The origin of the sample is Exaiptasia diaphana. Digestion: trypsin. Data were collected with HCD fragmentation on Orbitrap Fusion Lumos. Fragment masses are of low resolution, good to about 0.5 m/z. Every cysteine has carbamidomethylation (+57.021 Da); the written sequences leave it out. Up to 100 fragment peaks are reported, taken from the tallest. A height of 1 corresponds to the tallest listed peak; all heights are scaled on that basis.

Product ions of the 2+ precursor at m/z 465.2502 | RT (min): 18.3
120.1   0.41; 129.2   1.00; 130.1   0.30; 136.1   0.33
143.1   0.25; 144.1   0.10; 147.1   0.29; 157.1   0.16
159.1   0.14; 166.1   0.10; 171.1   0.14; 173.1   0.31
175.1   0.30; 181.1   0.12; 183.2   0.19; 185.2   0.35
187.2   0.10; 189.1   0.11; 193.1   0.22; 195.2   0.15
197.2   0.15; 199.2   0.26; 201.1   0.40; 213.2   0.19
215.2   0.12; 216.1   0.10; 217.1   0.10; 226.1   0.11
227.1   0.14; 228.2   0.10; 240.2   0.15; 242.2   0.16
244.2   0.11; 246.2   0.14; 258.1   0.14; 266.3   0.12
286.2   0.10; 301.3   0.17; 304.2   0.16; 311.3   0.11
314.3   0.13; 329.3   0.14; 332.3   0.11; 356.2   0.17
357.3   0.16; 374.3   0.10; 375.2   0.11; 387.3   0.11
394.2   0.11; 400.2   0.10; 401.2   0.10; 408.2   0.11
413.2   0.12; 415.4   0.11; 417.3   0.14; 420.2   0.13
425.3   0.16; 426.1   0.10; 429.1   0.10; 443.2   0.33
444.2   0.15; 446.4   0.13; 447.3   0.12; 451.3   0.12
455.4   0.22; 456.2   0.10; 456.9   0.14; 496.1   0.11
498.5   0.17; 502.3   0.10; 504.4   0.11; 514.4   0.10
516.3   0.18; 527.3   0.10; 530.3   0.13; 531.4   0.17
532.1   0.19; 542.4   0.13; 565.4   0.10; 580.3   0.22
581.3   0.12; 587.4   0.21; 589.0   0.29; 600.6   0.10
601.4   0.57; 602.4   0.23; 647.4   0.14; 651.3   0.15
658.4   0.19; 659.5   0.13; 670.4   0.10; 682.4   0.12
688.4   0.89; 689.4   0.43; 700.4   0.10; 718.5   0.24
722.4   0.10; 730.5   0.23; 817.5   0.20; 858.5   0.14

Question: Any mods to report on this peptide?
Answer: Nope.

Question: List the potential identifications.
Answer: AGISPEEVK, almost certain, 99%

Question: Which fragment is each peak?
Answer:
129.2,b2
147.1,y1
242.2,b3
246.2,y2
311.3,b4-H2O
329.3,b4
375.2,y3
504.4,y4
601.4,y5
602.4,y5 iso1
688.4,y6
689.4,y6 iso1
858.5,y8

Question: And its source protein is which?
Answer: acetyl-CoA C-acetyltransferase (A0A913XQ55), residues 71 to 79.